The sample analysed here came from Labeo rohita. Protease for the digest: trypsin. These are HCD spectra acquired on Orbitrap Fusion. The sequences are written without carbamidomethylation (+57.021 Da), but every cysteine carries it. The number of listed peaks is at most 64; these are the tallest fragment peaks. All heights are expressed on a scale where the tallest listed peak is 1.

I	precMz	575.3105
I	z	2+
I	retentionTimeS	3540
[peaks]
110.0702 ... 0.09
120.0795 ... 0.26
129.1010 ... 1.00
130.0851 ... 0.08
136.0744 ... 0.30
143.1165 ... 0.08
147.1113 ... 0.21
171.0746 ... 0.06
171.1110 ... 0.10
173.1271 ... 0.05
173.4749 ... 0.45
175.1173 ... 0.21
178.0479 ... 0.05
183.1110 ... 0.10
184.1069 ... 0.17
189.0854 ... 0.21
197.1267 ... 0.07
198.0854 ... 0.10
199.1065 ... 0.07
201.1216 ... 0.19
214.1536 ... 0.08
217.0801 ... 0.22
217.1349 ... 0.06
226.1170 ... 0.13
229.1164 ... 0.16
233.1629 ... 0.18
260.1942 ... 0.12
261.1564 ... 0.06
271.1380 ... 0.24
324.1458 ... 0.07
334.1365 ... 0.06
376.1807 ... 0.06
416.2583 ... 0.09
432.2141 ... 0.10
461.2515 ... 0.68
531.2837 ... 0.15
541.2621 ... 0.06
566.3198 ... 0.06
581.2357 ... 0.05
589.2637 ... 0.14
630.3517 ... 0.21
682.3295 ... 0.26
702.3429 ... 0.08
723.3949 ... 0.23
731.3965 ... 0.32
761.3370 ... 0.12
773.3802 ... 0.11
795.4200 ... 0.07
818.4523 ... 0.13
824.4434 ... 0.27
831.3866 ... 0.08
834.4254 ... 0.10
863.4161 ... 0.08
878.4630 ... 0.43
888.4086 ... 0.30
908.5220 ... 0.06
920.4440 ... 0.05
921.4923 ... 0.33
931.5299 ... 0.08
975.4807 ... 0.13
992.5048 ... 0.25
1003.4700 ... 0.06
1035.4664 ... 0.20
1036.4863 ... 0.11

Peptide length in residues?
Number of residues: 10.

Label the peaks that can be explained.
147.1113	y1+ +K
260.1942	y2+ +L
723.3949	y6+
824.4434	y7+ +T
921.4923	y8+ +P
461.2515	y8++
229.1164	b2+ +LD
541.2621	b5+ +PTN
129.1010	y1-H2O+
130.0851	y1-NH3+
201.1216	a2+
120.0795	immonium F

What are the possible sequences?
LDPTNTTFLK (prob. 99%)

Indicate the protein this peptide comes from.
Olfactomedin-4-like protein (ROHU_036769, A0A498MQW5), residues 584 to 593 (shared; other genes: 2).

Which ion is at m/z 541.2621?
For m/z 541.2621, the assignment is b5+: the first 5 residues (LDPTN), charge 1+.

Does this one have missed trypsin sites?
Zero.